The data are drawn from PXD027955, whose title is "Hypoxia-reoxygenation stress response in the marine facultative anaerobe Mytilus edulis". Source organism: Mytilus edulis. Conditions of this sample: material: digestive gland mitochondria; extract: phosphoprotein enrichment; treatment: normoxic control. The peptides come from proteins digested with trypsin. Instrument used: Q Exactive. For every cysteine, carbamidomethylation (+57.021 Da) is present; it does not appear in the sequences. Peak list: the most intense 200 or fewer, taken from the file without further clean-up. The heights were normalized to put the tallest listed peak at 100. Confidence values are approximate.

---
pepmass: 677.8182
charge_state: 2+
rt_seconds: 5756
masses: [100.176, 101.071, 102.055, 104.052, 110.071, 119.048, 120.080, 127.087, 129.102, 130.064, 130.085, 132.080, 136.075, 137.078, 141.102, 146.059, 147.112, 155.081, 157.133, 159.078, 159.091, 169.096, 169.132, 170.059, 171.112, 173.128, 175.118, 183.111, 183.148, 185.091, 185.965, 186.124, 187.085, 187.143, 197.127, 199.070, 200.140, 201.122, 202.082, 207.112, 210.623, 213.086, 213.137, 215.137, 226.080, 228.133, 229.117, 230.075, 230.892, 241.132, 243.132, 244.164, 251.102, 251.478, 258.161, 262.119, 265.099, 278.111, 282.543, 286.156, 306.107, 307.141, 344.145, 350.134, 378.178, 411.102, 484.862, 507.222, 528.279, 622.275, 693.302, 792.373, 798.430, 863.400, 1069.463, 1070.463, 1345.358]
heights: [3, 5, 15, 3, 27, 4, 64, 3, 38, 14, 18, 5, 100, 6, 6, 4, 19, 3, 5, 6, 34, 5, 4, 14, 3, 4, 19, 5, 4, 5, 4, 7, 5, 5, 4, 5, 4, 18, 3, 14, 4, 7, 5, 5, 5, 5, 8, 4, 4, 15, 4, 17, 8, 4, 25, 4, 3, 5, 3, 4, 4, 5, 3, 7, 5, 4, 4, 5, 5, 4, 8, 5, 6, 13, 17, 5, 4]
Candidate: WVYNVWEACK
Estimated probability: 99%
Mods: only the fixed ones | Calculated mass: 1353.6176 Da | Intensity explained: 41% | Cleavages seen: 7 of 9 | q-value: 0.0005 | Protein's organism: Mytilus edulis | Order not shown by the fragments: W1-V2, Y3-N4
Matched peaks: 102.06 immonium E, 129.10 y1-H2O, 130.09 y1-NH3, 136.08 immonium Y, 137.08 immonium Y M+1, 147.11 y1, 159.09 immonium W, 258.16 a2, 286.16 b2, 307.14 y2, 378.18 y3, 507.22 y4, 693.30 y5, 792.37 y6, 1069.46 y8, 1070.46 y8 M+1